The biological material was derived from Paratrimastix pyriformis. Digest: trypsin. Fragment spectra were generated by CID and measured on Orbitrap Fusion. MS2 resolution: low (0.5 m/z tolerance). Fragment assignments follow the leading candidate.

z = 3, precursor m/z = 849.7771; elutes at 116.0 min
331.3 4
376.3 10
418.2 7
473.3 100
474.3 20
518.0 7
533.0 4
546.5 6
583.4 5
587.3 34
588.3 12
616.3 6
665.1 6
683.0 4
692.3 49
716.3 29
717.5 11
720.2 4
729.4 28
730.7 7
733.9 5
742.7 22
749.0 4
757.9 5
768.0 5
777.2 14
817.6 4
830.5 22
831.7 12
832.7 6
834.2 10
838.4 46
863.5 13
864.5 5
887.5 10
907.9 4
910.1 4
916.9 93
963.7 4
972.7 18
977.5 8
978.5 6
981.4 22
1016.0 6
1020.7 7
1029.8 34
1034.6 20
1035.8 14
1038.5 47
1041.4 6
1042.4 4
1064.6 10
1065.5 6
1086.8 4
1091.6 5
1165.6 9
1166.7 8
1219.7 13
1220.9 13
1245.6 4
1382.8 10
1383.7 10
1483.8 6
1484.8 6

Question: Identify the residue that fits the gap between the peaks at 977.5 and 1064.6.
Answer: Gap 87.1: serine (S), residue mass 87.0.

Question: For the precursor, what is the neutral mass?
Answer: 2546.309 Da, which is the difference m/z − 1.00728 multiplied by 3.

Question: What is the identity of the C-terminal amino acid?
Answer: Lysine [K].

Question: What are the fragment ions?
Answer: 376.3 y(1) +K(+229.16); 473.3 y(2) +P; 587.3 y(3) +N; 716.3 y(4) +E; 863.5 y(5) +F; 977.5 y(6) +N; 1064.6 y(7) +S; 533.0 y(7)(2+); 1165.6 y(8) +T; 583.4 y(8)(2+); 665.1 y(9)(2+) +Y; 910.1 y(14)(2+); 331.3 b(1) +(+229.16)-T; 418.2 b(2) +S; 616.3 b(4) +PT; 729.4 b(5) +L; 830.5 b(6) +T; 887.5 b(7) +G; 1034.6 b(8) +F; 1091.6 b(9) +G; 546.5 b(9)(2+); 1219.7 b(10) +Q; 1382.8 b(11) +Y; 692.3 b(11)(2+); 1483.8 b(12) +T; 742.7 b(12)(2+); 916.9 b(15)(2+) +SNF; 981.4 b(16)(2+) +E; 683.0 b(11)-H2O(2+); 777.2 b(13)-H2O(2+); 834.2 b(14)-H2O(2+); 474.3 y(2) 13C; 588.3 y(3) 13C; 717.5 y(4) 13C; 864.5 y(5) 13C; 978.5 y(6) 13C; 1035.8 b(8) 13C; 1166.7 y(8) 13C; 1383.7 b(11) 13C; 1484.8 b(12) 13C

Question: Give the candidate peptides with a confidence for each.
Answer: (+229.16)-TSPTLTGFGQYTSNFENPK(+229.16) (secure, 99%)

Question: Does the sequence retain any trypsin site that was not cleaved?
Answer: The peptide contains none.

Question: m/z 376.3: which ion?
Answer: m/z 376.3 is identified as y(1), representing the last residue (K), charge 1+.

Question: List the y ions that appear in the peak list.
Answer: y1, y2, y3, y4, y5, y6, y7, y8, y9 and y14.